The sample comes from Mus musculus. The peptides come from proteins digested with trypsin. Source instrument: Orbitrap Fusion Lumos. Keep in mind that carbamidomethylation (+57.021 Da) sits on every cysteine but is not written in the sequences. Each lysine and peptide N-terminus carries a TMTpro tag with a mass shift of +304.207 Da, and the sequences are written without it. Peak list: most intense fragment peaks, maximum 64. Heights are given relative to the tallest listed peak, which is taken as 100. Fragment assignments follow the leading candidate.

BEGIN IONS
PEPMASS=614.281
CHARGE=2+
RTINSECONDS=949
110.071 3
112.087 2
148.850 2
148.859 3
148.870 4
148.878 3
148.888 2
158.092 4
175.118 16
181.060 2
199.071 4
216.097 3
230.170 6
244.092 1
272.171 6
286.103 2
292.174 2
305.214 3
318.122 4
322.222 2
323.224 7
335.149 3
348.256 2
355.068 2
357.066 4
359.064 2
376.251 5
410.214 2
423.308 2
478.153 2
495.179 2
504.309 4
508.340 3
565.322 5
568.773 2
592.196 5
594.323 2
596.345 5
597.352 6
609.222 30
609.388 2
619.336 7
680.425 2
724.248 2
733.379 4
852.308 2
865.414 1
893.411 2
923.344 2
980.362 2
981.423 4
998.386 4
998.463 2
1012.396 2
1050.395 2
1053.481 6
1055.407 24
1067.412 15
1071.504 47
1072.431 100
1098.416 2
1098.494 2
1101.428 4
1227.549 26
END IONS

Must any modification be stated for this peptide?
None to report.

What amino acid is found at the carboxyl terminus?
It is arginine (R).

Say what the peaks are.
{"y4+": 609.22, "precursor+": 1227.55, "y1+": 175.12, "b3+": 619.34, "y4-NH3+": 592.20, "b1+": 376.25, "b4+": 733.38, "y1-NH3+": 158.09, "y2-NH3+": 318.12, "b2+": 504.31, "y2+": 335.15, "cleaved tag": 305.21, "y3+": 495.18, "imm R-NH3": 112.09, "y5+": 724.25, "y6+": 852.31, "y3-NH3+": 478.15, "b5+": 893.41, "a1+": 348.26, "a5+": 865.41}

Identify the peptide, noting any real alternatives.
AQDNCCR [high]